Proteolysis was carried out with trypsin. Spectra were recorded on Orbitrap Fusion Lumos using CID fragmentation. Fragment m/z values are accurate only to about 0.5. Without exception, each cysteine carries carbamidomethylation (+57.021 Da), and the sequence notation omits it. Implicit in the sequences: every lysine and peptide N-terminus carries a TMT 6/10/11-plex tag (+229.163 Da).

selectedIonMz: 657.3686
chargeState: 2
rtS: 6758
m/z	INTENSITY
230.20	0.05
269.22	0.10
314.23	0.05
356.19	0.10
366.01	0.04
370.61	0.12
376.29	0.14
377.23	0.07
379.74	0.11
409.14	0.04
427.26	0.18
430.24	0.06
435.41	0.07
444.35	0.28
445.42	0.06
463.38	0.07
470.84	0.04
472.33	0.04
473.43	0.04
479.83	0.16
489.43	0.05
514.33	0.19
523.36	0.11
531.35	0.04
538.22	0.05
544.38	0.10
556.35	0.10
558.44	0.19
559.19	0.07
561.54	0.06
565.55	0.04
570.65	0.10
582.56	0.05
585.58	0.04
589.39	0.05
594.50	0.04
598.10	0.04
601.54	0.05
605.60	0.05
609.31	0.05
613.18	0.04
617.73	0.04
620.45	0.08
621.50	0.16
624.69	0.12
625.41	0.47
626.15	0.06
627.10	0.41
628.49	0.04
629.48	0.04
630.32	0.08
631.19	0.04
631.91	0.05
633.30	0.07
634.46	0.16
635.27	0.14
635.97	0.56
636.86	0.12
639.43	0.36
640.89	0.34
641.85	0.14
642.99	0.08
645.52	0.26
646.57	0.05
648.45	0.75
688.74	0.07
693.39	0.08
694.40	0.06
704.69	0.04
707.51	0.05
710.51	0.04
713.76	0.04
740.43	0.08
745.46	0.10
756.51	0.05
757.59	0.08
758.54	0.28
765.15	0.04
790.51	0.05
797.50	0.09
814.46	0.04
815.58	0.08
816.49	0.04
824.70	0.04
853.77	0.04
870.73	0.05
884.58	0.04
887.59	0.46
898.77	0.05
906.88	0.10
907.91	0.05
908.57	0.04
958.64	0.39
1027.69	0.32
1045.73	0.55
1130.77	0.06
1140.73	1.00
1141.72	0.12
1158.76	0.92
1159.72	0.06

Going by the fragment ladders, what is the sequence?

Given a precursor m/z of 657.3686 and a charge of 2+, the neutral mass equals 1312.723 Da.

From a start of water plus a proton (19.018), the y ions read from the C-terminal end:
y2 269.22: +250.20 = tentatively H + L/I, or S + Y, order unknown
y3 356.19: +86.97 = S
y4 427.26: +71.07 = A
y5 556.35: +129.09 = E
y7 756.51: +200.16 = tentatively A + E, or L/I + S, or T + V, order unknown
y8 884.58: +128.07 = Q
Last y ion to whole peptide (MH+): 429.15 = tentatively A + E, or L/I + S, or T + V, after taking off the terminal +229.16, order unknown

b series, reading in from the N-terminus, initial value a proton (1.007):
b ion 558.44: +557.43 = an unresolved gap
b ion 645.52: +87.08 = S
b ion 758.54: +113.02 = L/I
b ion 887.59: +129.05 = E
b ion 958.64: +71.05 = A
b ion 1045.73: +87.09 = S
b ion 1158.76: +113.03 = L/I
From: last b ion; to: whole peptide (MH+ - H2O); difference: 136.96 = H

From these steps alone: (429.15 Da)QSLEASLH. Read L as L or I.

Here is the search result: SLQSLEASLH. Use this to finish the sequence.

(tmt)-SL accounts for the 429.15 gap (calc. 429.279).
The whole peptide comes to 1312.719 Da, against 1312.723 measured.

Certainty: 0.99
Matched peaks: [(269.22, "y2"), (356.19, "y3"), (427.26, "y4"), (556.35, "y5"), (756.51, "y7"), (884.58, "y8"), (558.44, "b3"), (645.52, "b4"), (758.54, "b5"), (887.59, "b6"), (958.64, "b7"), (1045.73, "b8"), (1158.76, "b9"), (628.49, "b4-NH3"), (1027.69, "b8-H2O"), (1140.73, "b9-H2O"), (1130.77, "a9"), (648.45, "prec-H2O++"), (646.57, "b4 isotope"), (1159.72, "b9 isotope")]